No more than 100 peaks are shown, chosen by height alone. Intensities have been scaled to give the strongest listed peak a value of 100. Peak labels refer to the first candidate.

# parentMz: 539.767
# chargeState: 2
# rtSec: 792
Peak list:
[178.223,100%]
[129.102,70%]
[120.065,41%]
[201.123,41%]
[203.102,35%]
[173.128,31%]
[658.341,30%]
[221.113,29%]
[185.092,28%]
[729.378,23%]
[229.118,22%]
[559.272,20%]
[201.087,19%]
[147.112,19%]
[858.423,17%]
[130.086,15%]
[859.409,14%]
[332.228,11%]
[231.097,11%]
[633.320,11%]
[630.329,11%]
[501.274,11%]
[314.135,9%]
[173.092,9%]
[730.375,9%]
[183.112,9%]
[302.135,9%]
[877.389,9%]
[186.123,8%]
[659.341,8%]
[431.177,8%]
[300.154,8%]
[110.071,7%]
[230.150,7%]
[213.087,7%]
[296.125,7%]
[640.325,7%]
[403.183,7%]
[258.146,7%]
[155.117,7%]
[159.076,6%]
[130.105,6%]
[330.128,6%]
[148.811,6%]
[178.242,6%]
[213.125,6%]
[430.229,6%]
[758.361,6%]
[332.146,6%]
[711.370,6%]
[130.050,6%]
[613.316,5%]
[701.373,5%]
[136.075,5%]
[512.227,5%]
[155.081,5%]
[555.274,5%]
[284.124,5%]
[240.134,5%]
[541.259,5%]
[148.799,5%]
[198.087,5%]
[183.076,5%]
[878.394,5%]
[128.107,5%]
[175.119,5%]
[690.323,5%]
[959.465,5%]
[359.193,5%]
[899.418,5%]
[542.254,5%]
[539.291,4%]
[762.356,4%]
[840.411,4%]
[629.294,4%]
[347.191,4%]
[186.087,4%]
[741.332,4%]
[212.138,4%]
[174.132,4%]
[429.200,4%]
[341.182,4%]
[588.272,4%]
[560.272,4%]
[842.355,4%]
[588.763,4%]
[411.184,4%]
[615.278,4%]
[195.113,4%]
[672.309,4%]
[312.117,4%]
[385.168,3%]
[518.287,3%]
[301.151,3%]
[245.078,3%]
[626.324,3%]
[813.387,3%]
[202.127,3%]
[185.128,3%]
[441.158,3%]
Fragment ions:
m/z 120.065: y1
m/z 221.113: y2
m/z 230.150: b2
m/z 359.193: b3
m/z 430.229: b4
m/z 559.272: b5
m/z 658.341: b6
m/z 729.378: b7
m/z 858.423: b8
m/z 959.465: b9
m/z 203.102: y2-H2O
m/z 332.146: y3-H2O
m/z 403.183: y4-H2O
m/z 212.138: b2-H2O
m/z 213.125: b2-NH3
m/z 341.182: b3-H2O
m/z 640.325: b6-H2O
m/z 711.370: b7-H2O
m/z 840.411: b8-H2O
m/z 284.124: TEA-H2O internal
m/z 300.154: AEV internal
m/z 302.135: TEA internal
m/z 312.117: EAE-H2O internal
m/z 330.128: EAE internal
m/z 429.200: EAEV internal
m/z 431.177: TEAE internal
m/z 560.272: b5 iso1
m/z 659.341: b6 iso1
m/z 730.375: b7 iso1
Likeliest peptide: KTEAEVAETT (confidence 0.99)
Mods: none
Intensity explained: 32%
Bond coverage: 8 of 9
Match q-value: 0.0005
Observed mass: 1077.519 Da
Cleavage: one end was not made by the enzyme
Residues the ladder does not order: K1-T2

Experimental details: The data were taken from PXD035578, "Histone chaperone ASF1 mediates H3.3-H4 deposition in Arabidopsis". The sample was taken from Arabidopsis thaliana. Sample conditions: strain: Col-0; method: IP-MS, 140 min gradient, Orbitrap. The digesting enzyme was trypsin. Ions fragmented via HCD.